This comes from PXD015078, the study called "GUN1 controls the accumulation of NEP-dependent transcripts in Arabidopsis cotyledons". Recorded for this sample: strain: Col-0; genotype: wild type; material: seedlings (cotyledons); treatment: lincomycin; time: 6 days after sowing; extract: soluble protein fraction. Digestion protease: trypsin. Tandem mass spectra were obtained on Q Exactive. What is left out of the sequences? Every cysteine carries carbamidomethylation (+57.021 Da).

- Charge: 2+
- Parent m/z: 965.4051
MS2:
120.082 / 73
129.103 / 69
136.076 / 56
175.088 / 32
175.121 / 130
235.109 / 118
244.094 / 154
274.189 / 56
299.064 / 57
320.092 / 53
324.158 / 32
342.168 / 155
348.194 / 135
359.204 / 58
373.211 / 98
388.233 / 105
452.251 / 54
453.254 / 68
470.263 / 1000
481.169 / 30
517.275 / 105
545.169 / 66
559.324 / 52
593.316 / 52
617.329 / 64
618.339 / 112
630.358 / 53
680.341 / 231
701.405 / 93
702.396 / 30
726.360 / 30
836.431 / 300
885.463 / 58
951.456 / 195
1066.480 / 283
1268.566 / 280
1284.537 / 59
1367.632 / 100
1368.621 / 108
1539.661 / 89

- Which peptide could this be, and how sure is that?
  GGEM[Oxidation]GDVW[Oxidation]DDGVYENVR
Assignment confidence: strong

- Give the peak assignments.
  175.12: y1 | 274.19: y2 | 388.23: y3 | 517.28: y4 | 680.34: y5 | 836.43: y7 | 951.46: y8 | 1066.48: y9 | 1268.57: y10 | 1367.63: y11 | 244.09: b3 | 545.17: b6-18 | 320.09: internal M[Oxidation]GD | 136.08: imm. Y

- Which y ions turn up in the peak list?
  y1, y2, y3, y4, y5, y7, y8, y9, y10 and y11.

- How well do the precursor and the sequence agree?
  The m/z calculates to 965.3996, so the error is +5.7 ppm.